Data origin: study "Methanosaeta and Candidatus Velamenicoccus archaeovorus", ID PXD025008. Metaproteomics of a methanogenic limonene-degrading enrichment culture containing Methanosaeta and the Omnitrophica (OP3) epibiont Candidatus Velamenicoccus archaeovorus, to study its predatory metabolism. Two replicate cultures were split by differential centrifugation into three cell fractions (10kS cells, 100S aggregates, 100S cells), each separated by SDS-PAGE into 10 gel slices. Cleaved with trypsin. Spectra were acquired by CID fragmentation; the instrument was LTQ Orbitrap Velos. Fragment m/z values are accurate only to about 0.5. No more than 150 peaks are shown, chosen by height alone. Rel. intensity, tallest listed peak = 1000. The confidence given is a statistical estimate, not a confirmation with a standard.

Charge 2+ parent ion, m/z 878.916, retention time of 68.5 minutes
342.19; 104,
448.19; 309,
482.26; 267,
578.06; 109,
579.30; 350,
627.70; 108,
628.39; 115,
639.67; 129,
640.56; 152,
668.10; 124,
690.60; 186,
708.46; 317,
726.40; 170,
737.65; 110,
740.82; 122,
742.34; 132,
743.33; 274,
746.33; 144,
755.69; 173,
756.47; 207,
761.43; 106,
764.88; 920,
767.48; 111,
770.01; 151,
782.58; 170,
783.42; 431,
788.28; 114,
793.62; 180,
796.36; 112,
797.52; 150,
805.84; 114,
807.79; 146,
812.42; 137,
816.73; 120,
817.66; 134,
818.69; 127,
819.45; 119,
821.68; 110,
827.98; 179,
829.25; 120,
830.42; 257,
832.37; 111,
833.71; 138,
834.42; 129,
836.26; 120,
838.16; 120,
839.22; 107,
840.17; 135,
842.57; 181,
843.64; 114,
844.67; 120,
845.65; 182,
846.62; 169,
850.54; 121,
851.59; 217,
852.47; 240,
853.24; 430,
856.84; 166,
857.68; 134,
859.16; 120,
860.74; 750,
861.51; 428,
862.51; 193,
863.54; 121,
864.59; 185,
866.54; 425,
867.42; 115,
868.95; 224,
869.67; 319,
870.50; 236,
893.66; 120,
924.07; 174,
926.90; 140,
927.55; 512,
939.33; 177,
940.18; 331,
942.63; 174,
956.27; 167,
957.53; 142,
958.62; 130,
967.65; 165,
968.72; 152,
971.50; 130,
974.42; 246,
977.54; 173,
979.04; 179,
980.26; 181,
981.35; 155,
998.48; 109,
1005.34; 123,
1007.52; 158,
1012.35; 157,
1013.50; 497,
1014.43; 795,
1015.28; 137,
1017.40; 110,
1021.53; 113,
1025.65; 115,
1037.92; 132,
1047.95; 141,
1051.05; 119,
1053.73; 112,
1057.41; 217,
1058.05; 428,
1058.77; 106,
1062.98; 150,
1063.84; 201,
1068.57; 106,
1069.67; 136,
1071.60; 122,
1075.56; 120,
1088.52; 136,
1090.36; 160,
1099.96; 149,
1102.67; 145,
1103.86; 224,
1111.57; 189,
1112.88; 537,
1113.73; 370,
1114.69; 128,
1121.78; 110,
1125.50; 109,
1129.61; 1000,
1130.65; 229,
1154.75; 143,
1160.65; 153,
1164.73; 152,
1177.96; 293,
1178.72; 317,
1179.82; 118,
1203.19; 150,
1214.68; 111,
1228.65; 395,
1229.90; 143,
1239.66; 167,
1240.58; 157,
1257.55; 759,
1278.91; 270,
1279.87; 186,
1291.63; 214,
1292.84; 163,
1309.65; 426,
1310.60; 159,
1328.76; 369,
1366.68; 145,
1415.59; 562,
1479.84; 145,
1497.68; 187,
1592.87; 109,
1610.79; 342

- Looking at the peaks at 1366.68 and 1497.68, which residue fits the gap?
  The gap amounts to 131.00; the matching residue is methionine (M) at residue mass 131.04.

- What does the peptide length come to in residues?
  It has 17 residues.

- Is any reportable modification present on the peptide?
  No modifications to list.

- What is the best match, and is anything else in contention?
  DILSAQDSGSGFMGMIK [confident, 99%]

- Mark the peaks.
  1129.61 y11, 764.88 y15^2, 1014.43 y10, 1257.55 y12, 1415.59 y14, 927.55 y9, 1013.50 b11-18, 783.42 y7, 1309.65 b13, 1328.76 y13, 579.30 y5, 1610.79 b16, 869.67 prec-18^2, 708.46 y14^2 or y6-18, 1178.72 b12, 448.19 y4, 743.33 b7, 482.26 b5-18, 830.42 b8, 974.42 b10, 1130.65 y11 iso1, 1291.63 b13-18, 1497.68 b15, 726.40 y6 or b7-17, 1310.60 b13 iso1, 1160.65 b12-18, 1366.68 b14, 1015.28 y10 iso1, 1179.82 b12 iso1, 628.39 b6, 342.19 b3

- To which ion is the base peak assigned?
  You are looking at y11 at m/z 1129.61, which corresponds to the last 11 residues (DSGSGFMGMIK), charge 1+.

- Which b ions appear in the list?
  b3, b6, b7, b8, b10, b12, b13, b14, b15 and b16.

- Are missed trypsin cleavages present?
  None present.